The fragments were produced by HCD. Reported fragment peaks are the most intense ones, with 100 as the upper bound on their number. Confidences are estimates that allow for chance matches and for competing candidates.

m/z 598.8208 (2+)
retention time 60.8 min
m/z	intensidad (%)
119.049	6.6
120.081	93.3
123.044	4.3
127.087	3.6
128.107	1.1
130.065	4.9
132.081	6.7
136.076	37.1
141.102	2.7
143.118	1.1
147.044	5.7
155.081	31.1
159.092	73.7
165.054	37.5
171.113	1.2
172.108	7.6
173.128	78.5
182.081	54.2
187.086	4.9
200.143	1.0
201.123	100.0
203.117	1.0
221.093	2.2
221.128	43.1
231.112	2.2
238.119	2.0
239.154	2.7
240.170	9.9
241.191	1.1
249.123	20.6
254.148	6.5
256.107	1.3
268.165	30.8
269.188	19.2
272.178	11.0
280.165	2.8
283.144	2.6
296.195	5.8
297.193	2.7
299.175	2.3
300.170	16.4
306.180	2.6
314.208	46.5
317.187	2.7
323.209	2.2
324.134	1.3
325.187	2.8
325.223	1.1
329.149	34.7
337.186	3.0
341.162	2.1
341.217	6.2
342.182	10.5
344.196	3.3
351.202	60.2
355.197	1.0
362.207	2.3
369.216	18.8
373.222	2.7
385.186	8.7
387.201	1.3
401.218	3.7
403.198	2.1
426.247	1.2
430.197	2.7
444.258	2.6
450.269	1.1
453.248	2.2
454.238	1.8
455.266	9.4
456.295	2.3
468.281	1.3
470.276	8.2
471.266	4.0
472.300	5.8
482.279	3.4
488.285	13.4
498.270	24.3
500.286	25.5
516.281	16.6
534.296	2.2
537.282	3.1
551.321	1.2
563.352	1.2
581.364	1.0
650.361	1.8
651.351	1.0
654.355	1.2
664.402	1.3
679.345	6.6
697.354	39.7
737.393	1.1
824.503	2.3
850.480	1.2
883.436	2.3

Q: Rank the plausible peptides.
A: SLLWPGLTFY
Estimated confidence: 99%

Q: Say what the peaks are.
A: 120.08: immonium F; 127.09: int(PG-CO); 136.08: immonium Y; 143.12: int(GL-CO); 155.08: int(PG); 159.09: immonium W; 171.11: int(GL); 173.13: a2; 182.08: y1; 201.12: b2; 221.13: int(TF-CO); 231.11: int(TF-H2O); 249.12: int(TF); 268.17: int(PGL); 296.20: b3-H2O; 300.17: int(LW); 314.21: b3; 329.15: y2; 341.16: int(WPG); 344.20: int(LTF-H2O); 362.21: int(LTF); 369.22: int(PGLT); 430.20: y3; 482.28: b4-H2O; 500.29: b4; 516.28: int(PGLTF); 654.36: b6; 679.35: y6-H2O; 697.35: y6; 850.48: b8-H2O; 883.44: y7

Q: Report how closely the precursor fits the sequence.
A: A theoretical m/z of 598.8211 puts the error at -0.6 ppm.

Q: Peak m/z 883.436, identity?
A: The peak at m/z 883.436 comes from y7, that is, the last 7 residues (WPGLTFY), charge 1+.